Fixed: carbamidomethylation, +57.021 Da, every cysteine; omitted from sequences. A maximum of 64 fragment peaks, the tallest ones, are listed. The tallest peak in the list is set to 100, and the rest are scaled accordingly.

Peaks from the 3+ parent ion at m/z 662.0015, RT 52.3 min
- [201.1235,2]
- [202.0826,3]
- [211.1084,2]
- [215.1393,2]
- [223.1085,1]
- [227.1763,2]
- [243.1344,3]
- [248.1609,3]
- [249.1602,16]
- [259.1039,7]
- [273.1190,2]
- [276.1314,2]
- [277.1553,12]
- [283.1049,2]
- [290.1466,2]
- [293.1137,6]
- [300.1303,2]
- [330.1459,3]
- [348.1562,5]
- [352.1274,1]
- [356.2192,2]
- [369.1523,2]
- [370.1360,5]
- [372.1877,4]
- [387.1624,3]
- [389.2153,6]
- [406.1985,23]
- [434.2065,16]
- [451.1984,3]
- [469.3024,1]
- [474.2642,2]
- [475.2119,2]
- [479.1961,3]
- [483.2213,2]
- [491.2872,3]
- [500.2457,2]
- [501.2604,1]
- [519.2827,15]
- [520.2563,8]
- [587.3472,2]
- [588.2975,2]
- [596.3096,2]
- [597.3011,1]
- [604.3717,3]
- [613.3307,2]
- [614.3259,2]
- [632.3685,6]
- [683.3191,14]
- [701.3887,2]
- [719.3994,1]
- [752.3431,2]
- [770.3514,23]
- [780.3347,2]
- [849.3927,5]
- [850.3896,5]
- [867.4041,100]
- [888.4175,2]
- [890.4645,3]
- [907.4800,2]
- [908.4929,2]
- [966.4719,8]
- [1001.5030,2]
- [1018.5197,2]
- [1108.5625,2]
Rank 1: IYELLSNGQVPSYMVDR
How sure: very strong, 99%
Other contenders: none in contention
Precursor error: +2.8 ppm; Intensity explained: 86%; Backbone bonds with an ion: 13 of 16; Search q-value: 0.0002; Source protein: Arylphorin (LOC113516268, Q24995); Species: Galleria mellonella; Precursor neutral mass: 1982.983 Da; Residues the ladder does not order: I1-Y2, N7-G8, D16-R17
Fragment matches: 867.40 is y7; 406.20 is b3; 770.35 is y6; 249.16 is a2; 434.21 is y7^2; 519.28 is b4; 683.32 is y5; 277.16 is b2; 520.26 is y4; 966.47 is y8; 259.10 is internal SNG; 293.11 is internal YE; 389.22 is y3; 632.37 is b5; 348.16 is internal PSY; 850.39 is y7-18+i; 849.39 is y7-18; 372.19 is y3-17; 387.16 is internal SNGQ; 479.20 is internal PSYM; 330.15 is internal PSY-18; 890.46 is b8; 243.13 is internal EL; 491.29 is a4; 202.08 is internal SN; 604.37 is a5; 356.22 is internal ELL; 300.13 is internal NGQ; 290.15 is y2; 227.18 is internal LL; 1001.50 is b9-17; 701.39 is b6-18; 1018.52 is b9; 273.12 is y2-17; 201.12 is internal LS; 752.34 is y6-18; 215.14 is internal EL-28; 719.40 is b6

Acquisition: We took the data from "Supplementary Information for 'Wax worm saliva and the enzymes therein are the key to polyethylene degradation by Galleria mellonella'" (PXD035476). Sample source (organism): Galleria mellonella. Saliva diluted in Tris-Cl/NaCl/DTT/glycerol buffer; tryptic peptides separated on Easy-nLC 1000 with PepMap C18 (15 cm), 60 min gradient; Q Exactive HF, data-dependent top-15 HCD, positive mode; Sequest/Proteome Discoverer search. Recorded for this sample: material: saliva; time: larva; medium: beeswax. Cleaved with trypsin. The instrument used was Q Exactive HF.